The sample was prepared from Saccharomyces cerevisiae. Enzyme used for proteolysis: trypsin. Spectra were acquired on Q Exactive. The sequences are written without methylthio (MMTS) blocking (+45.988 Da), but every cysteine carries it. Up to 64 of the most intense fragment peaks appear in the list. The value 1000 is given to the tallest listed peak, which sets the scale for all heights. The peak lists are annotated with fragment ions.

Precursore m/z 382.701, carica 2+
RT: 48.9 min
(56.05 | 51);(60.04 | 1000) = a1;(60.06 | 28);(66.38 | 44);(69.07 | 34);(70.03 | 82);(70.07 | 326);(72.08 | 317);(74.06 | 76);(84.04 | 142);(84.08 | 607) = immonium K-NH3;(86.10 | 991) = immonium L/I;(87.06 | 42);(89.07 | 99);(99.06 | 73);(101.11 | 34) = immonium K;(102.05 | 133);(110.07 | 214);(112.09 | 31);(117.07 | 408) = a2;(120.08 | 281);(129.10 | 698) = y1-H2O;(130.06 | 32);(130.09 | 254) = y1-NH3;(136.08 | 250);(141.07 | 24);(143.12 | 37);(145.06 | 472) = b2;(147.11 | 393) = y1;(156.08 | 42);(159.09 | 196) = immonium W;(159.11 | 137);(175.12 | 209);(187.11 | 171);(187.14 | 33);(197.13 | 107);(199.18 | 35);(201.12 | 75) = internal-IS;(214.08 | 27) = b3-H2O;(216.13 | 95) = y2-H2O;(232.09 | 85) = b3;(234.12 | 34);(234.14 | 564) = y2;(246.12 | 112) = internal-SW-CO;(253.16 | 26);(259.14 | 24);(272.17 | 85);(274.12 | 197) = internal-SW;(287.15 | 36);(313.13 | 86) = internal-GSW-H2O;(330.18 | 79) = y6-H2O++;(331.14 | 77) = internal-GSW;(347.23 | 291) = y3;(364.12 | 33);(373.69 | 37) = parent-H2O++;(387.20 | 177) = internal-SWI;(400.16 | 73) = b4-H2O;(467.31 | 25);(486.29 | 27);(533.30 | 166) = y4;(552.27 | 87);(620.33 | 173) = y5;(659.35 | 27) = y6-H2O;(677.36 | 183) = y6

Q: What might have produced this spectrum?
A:
1) SGSWISK - 0.99